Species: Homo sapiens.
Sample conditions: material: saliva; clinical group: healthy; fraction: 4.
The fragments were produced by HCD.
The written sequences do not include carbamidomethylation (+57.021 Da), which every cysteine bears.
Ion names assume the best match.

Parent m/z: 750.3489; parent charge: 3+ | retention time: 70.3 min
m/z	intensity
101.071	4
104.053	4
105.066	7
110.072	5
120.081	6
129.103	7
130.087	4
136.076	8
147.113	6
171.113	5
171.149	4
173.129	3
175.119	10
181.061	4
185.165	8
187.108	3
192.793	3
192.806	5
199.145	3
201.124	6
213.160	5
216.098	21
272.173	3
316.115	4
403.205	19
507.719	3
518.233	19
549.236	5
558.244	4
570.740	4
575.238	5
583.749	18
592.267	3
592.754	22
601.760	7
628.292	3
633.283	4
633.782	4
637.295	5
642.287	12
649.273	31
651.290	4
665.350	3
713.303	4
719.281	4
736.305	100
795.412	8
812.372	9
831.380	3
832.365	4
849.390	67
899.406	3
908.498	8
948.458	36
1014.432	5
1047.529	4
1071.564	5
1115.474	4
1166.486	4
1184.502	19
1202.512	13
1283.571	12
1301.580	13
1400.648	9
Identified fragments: 175.119: y1, 403.205: y3, 518.233: y4, 649.273: y5, 736.305: y6, 849.390: y7, 948.458: y8, 1047.529: y9, 216.098: b2, 713.303: b6, 812.372: b7, 899.406: b8, 1014.432: b9, 507.719: b9 2+, 1115.474: b10, 558.244: b10 2+, 1202.512: b11, 601.760: b11 2+, 1301.580: b12, 651.290: b12 2+, 1400.648: b13, 719.281: y6-NH3, 831.380: y7-H2O, 832.365: y7-NH3, 549.236: b10-H2O 2+, 1184.502: b11-H2O, 592.754: b11-H2O 2+, 1283.571: b12-H2O, 642.287: b12-H2O 2+, 171.149: int. VV-CO, 173.129: int. LS-CO, 185.165: int. VL-CO, 187.108: int. VS, 199.145: int. VV, 201.124: int. LS, 213.160: int. VL, 101.071: imm Q, 104.053: imm M, 110.072: imm H
Candidate: SQMQTHVSDTSVVLSMDNNR, 0.99
PTMs: none; Elemental formula: C89H149N29O35S2; Calculated monoisotopic mass: 2248.0212 Da; Matched intensity: 79%; Observed mass: 2248.025 Da; Order not fixed by the main ion series: S1-Q2, M3-H6